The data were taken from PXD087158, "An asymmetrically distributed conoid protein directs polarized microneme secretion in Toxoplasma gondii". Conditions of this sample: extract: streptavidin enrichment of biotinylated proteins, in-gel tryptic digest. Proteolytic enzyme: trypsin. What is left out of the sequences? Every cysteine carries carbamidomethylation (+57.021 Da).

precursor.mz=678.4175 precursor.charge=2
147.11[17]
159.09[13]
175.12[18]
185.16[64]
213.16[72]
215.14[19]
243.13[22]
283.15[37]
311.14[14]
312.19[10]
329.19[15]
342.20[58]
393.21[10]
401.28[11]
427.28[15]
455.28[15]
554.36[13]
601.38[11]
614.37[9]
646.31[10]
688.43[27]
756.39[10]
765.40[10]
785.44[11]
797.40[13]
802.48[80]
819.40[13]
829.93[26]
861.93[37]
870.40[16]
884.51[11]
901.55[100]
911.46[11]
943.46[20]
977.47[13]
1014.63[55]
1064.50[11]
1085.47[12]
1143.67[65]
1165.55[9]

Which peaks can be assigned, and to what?
y1 (175.12), b2 (213.16), LE-28 internal (215.14), LE internal (243.13), b3 (342.20), y3 (401.28), b4 (455.28), b5 (554.36), y6 (688.43), y7-17 (785.44), y7 (802.48), y8-17 (884.51), y8 (901.55), y9 (1014.63), y10 (1143.67)

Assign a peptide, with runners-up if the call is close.
1) VLEIVNSSLLLR: 99%
Probable second peptide in the scan: INTQWLLTSGTTEANAWK, 3+, precursor 678.68. Ions: y1 (147.11), y7 (819.40), y9 (977.47), y10 (1064.50), y11 (1165.55)